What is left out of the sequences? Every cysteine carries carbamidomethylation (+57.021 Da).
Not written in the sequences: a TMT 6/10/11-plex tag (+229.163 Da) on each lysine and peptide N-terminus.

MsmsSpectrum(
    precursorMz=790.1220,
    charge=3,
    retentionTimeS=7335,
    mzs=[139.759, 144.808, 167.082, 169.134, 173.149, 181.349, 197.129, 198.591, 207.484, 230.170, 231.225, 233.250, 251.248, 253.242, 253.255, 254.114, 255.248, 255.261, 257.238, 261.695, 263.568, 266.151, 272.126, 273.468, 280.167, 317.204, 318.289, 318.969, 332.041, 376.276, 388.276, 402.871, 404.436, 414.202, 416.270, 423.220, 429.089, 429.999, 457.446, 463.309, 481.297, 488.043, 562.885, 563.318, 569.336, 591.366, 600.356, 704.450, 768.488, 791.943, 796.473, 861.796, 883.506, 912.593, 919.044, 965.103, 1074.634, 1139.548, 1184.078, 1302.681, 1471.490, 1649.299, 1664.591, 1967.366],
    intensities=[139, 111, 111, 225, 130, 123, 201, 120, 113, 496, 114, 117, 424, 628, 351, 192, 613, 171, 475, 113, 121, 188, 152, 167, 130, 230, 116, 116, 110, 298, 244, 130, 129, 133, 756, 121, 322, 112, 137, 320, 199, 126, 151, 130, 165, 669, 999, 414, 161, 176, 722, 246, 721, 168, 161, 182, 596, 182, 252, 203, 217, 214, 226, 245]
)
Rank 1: SVPSPVSPVTNPSSVIQSK
Probability: 0.99
PTMs: only the fixed ones
Elemental formula: C99[13C]8H180N24[15N]2O33
Bond coverage: 10 of 18
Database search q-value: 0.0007
Explained peaks:
- y1, 376.28
- y2, 463.31
- y3, 591.37
- y4, 704.45
- y8, 1074.63
- b1, 317.20
- b2, 416.27
- b4, 600.36
- b6, 796.47
- b7, 883.51
- a2, 388.28
- internal PSS-H2O, 254.11
- internal PSS, 272.13
- tag ion, 230.17

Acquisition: The sample was obtained from Cyprinodon variegatus. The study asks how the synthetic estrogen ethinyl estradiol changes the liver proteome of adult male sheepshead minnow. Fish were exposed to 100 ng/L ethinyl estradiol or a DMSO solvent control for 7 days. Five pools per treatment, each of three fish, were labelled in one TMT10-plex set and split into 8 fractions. Experimental condition: run type: fraction series; material: liver; sex: male; TMT mix: 5 ethinyl estradiol 100 ng/L pools and 5 solvent control (DMSO) pools; time: 7 days exposure. Cleavage enzyme: trypsin. Instrument: LTQ Orbitrap Elite.